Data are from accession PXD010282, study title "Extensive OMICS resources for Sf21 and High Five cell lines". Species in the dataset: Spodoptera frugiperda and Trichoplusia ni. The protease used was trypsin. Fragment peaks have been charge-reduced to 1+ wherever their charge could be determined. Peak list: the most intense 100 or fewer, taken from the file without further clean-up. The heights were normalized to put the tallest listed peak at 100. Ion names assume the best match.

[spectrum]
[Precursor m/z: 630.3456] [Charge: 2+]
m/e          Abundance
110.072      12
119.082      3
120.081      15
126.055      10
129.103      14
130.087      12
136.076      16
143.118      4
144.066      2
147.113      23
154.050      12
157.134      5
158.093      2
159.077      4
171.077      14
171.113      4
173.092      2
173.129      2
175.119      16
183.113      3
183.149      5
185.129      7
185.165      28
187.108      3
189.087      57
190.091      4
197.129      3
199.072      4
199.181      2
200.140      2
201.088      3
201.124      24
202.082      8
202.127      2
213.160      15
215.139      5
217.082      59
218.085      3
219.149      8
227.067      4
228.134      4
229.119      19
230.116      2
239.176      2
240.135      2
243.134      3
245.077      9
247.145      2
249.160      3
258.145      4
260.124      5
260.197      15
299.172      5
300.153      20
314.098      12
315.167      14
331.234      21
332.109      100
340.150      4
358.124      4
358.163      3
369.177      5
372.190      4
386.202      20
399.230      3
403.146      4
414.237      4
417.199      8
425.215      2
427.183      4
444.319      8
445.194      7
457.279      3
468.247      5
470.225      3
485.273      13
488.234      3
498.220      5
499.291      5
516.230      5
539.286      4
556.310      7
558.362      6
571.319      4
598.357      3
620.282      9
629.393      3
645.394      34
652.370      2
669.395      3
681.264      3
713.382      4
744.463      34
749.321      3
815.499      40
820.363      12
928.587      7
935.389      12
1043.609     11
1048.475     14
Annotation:
| m/z | ion |
|---|---|
| 147.113 | y1+ +K |
| 260.197 | y2+ +I |
| 331.234 | y3+ +A |
| 444.319 | y4+ +I |
| 558.362 | y5+ +N |
| 645.394 | y6+ +S |
| 744.463 | y7+ +V |
| 815.499 | y8+ +A |
| 928.587 | y9+ +L |
| 1043.609 | y10+ +D |
| 217.082 | b2+ +SE |
| 332.109 | b3+ +D |
| 445.194 | b4+ +L |
| 516.230 | b5+ +A |
| 129.103 | y1-H2O+ |
| 130.087 | y1-NH3+ |
| 199.072 | b2-H2O+ |
| 314.098 | b3-H2O+ |
| 427.183 | b4-H2O+ |
| 498.220 | b5-H2O+ |
| 189.087 | a2+ |
| 417.199 | a4+ |
| 488.234 | a5+ |
| 143.118 | int(AV-CO) |
| 157.134 | int(LA-CO) |
| 171.113 | int(AV) |
| 185.129 | int(LA) |
| 187.108 | int(VS) |
| 200.140 | int(NI-CO) |
| 201.124 | int(DL-CO) |
| 202.082 | int(SN) |
| 227.067 | int(ED-H2O) |
| 228.134 | int(NI) |
| 229.119 | int(DL) |
| 240.135 | int(AVS-H2O) |
| 245.077 | int(ED) |
| 258.145 | int(AVS) |
| 299.172 | int(NIA) |
| 300.153 | int(DLA) |
| 315.167 | int(SNI) |
| 340.150 | int(EDL-H2O) |
| 358.163 | int(EDL) |
| 372.190 | int(AVSN) |
| 386.202 | int(SNIA) |
| 414.237 | int(VSNI) |
| 190.091 | a2+ iso1 |
| 202.127 | int(DL-CO) iso1 |
| 218.085 | b2+ iso1 |
Assignment: SEDLAVSNIAIK
Chance of being right: 99%
Molecular formula: C54H94N14O20; Theoretical neutral mass: 1258.6769 Da; Error: -0.2 ppm; Cleavages seen: 10 of 11; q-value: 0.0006; Protein: Proteasome inhibitor PI31 subunit (LOC118282034, A0A2H1WYP4); Residues: 99-110; Measured neutral mass: 1258.677 Da; Residues whose order the peaks leave open: S1-E2